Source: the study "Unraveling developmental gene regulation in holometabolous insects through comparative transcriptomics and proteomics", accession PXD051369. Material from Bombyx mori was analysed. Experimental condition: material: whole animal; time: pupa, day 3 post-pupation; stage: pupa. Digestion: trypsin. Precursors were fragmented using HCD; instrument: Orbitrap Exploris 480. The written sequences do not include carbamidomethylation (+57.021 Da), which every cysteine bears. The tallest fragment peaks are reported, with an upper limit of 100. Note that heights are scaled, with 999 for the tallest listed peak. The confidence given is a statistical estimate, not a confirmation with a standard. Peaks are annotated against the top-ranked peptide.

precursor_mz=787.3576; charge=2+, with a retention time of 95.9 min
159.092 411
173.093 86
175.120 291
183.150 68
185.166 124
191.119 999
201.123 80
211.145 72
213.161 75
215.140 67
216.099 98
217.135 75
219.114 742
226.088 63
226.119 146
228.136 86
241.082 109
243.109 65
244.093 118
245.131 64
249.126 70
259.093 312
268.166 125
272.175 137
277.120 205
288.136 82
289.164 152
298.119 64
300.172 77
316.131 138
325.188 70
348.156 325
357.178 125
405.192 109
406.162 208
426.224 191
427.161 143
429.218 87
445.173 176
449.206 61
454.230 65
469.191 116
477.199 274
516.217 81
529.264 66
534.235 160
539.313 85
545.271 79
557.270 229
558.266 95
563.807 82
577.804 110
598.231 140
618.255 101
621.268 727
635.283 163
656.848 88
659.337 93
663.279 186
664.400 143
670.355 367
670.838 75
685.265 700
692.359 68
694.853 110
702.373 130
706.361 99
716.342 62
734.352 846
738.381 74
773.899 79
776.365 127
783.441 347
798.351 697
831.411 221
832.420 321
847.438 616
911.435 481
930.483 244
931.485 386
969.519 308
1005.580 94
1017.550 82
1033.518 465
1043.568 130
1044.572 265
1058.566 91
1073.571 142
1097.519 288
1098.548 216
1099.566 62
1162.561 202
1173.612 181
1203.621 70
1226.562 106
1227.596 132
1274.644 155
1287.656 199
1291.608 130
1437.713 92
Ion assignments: 175.120 y1 +R | 469.191 y3 +M[+15.9949]M[+15.9949] | 598.231 y4 +E | 685.265 y5 +S | 798.351 y6 +L | 911.435 y7 +L | 1097.519 y8 +W | 1226.562 y9 +E | 219.114 b2 +AF | 348.156 b3 +E | 477.199 b4 +E | 663.279 b5 +W | 776.365 b6 +L | 405.192 y3-64 | 534.235 y4-64 | 621.268 y5-64 | 734.352 y6-64 | 847.438 y7-64 | 1162.561 y9-64 | 1291.608 y10-64 | 191.119 a2 | 449.206 a4 | 635.283 a5 | 406.162 int. FEE | 427.161 int. EEW-18 | 429.218 int. EWL | 445.173 int. EEW | 159.092 imm(W)
Sequences that fit:
1. AFEEWLLSEM[+15.9949]M[+15.9949]R, high
Calculated mass: 1572.6953 Da
Precursor mass error: +3.4 ppm
Share of listed intensity explained: 49%
Bonds covered: 9 of 11
Probable second peptide in the scan: ATLNELVEYIHGGR/2 at m/z 786.41, with 173.093 b2 | 289.164 y3 | 426.224 y4 | 529.264 b5 | 702.373 y6 | 831.411 y7 | 930.483 y8 | 1033.518 b9 | 1043.568 y9